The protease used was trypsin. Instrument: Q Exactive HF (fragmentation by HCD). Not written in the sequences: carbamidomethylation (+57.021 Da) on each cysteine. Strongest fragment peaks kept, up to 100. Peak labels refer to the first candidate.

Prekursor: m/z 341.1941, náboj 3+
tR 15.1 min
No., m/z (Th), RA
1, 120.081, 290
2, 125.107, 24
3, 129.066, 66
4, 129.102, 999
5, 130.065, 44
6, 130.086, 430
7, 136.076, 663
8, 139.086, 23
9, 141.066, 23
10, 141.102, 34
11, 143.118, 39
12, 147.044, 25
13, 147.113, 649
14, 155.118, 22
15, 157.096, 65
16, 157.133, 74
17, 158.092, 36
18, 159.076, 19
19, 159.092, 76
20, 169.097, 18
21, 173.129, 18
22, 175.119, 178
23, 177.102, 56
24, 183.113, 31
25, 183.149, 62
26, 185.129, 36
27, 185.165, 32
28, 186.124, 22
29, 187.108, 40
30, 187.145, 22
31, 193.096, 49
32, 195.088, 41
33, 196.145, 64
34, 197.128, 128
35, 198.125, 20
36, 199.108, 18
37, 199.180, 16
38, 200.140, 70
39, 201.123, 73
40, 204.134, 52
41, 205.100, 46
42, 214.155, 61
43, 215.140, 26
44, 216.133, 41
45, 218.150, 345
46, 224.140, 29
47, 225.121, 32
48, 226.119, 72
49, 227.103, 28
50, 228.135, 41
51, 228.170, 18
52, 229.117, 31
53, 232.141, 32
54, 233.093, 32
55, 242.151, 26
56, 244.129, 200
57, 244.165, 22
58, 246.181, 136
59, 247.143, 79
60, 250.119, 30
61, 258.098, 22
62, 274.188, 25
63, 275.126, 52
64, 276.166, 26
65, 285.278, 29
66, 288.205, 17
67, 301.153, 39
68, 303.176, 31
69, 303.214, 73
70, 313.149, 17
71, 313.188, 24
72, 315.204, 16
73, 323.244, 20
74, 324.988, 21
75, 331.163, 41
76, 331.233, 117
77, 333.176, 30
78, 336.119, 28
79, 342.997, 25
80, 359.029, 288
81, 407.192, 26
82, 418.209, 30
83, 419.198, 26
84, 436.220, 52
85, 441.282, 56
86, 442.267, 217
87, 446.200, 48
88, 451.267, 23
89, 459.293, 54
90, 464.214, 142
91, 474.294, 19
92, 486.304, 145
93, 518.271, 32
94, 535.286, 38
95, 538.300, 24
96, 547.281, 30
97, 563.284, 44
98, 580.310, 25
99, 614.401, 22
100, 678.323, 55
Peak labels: 129.102 y1-H2O+ | 130.086 y1-NH3+ | 136.076 immonium Y | 147.113 y1+ | 200.140 y2-H2O+ | 201.123 y2-NH3+ | 216.133 a2+ | 218.150 y2+ | 226.119 b2-H2O+ | 227.103 b2-NH3+ | 244.129 b2+ | 301.153 b3+ | 313.188 int(QIA) | 331.233 y3+ | 336.119 int(DGY) | 436.220 a4+ | 441.282 y4-H2O+ | 442.267 y4-NH3+ | 446.200 b4-H2O+ | 459.293 y4+ | 464.214 b4+ | 535.286 a5+ | 563.284 b5+
Rank 1: KDGYVQIAK [99%]
Molecular formula: C46H76N12O14
Theoretical neutral mass: 1020.5604 Da
Backbone bonds with an ion: 7 of 8
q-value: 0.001
Order taken from the database: K1-D2